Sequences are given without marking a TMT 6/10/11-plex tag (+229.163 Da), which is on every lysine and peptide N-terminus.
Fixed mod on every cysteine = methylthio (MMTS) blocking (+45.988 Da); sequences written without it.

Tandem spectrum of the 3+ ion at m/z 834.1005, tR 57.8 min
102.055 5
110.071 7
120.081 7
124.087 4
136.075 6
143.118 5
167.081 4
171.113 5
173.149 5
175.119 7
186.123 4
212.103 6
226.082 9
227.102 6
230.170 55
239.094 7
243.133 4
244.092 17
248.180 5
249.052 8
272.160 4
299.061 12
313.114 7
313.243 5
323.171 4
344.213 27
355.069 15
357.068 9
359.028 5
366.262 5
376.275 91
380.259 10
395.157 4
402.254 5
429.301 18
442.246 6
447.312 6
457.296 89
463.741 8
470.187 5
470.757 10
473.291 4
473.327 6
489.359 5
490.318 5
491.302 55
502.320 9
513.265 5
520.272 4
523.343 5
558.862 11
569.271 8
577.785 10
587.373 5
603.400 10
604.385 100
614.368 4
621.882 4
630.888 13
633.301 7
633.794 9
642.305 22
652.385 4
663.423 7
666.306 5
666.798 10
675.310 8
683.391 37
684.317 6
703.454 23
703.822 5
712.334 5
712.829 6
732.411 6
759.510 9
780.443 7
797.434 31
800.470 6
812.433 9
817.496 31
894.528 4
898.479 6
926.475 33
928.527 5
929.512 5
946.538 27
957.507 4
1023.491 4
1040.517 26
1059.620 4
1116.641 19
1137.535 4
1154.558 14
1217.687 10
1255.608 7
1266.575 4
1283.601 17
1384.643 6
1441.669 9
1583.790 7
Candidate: NLPENENNETGLENVIN(deam)K - 0.99
Mods: deamidation on N17 | Elemental formula: C100[13C]8H176N26[15N]2O39 | Theoretical neutral mass: 2499.2859 Da | Mass error: -2.5 ppm | Intensity explained: 66% | From protein: E3 ubiquitin-protein ligase UBR1 (Ubr1, O70481) | Protein positions: 789-806 | Protein's organism: Mus musculus | Measured neutral mass: 2499.280 Da
Identified fragments: y1 +K (376.275), y2 +N(deam) (491.302), y3 +I (604.385), y4 +V (703.454), y5 +N (817.496), y6 +E (946.538), y7 +L (1059.620), y8 +G (1116.641), y9 +T (1217.687), b1 +N (344.213), b2 +L (457.296), b4 +PE (683.391), b5 +N (797.434), b6 +E (926.475), b7 +N (1040.517), b8 +N (1154.558), b9 +E (1283.601), b10 +T (1384.643), b11 +G (1441.669), y2-H2O (473.291), y5-NH3 (800.470), y6-H2O (928.527), y6-NH3 (929.512), b7-NH3 (1023.491), b8-NH3 (1137.535), b9-NH3 (1266.575), a2 (429.301), a6 (898.479), a9 (1255.608), GL-CO internal (143.118), GL internal (171.113), EN-H2O internal (226.082), PE internal (227.102), LE internal (243.133), EN internal (244.092), TGL internal (272.160), PENE internal (470.187), Imm-E (102.055), cleaved tag (230.170)

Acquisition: The origin of the sample is Mus musculus. Sample details: strain: C57BL/6J; material: quadriceps muscle; extract: TiO2 phosphopeptide enrichment (acetyl-lysine flow-through); sex: female; mixed groups: young, aged, aged + Corylin, pooled reference. Digested with trypsin. Instrument = Orbitrap Fusion Lumos.